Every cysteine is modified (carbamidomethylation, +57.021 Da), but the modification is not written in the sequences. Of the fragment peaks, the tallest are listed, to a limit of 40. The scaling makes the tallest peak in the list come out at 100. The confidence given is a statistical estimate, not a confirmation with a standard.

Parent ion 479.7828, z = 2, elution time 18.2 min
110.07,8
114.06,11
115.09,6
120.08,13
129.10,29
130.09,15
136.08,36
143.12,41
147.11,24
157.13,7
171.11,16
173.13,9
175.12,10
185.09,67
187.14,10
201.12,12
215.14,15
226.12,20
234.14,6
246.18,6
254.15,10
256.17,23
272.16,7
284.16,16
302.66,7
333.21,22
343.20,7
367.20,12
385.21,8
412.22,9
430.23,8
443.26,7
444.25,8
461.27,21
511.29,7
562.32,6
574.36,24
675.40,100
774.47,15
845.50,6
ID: (ac)-AAVTIQSVK
Certainty: very strong
PTMs: acetylation on the N-terminus
Formula: C42H75N11O14
Calculated monoisotopic mass: 957.5495 Da
Mass error: +1.6 ppm
Bonds covered: 8 of 8
Protein: phosphopyruvate hydratase (LOC100834645, I1H1T8)
Protein's organism: Brachypodium distachyon
Observed mass: 957.551 Da
Peak labels: 147.11 (y1), 246.18 (y2), 333.21 (y3), 461.27 (y4), 574.36 (y5), 675.40 (y6), 774.47 (y7), 114.06 (b1), 185.09 (b2), 284.16 (b3), 385.21 (b4), 129.10 (y1-H2O), 130.09 (y1-NH3), 443.26 (y4-H2O), 444.25 (y4-NH3), 367.20 (b4-H2O), 256.17 (a3), 143.12 (int. AV-CO), 171.11 (int. AV), 173.13 (int. VT-CO), 187.14 (int. TI-CO), 201.12 (int. VT), 215.14 (int. TI), 254.15 (int. AVT-H2O), 272.16 (int. AVT), 343.20 (int. TIQ), 430.23 (int. TIQS)

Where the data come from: Taxon: Brachypodium distachyon. Co-IP eluates run briefly on 12.5% SDS-PAGE, excised as single band, reduced, alkylated, in-gel trypsin digested; nanoLC on C18 PepMap 25 cm, 30 min gradient; Q Exactive HF-X top-15 DDA with HCD. Sample conditions: material: leaf; health: healthy; extract: co-immunoprecipitation eluate, in-gel trypsin digest. Digestion of the proteins employed trypsin. MS2 fragmentation method: HCD.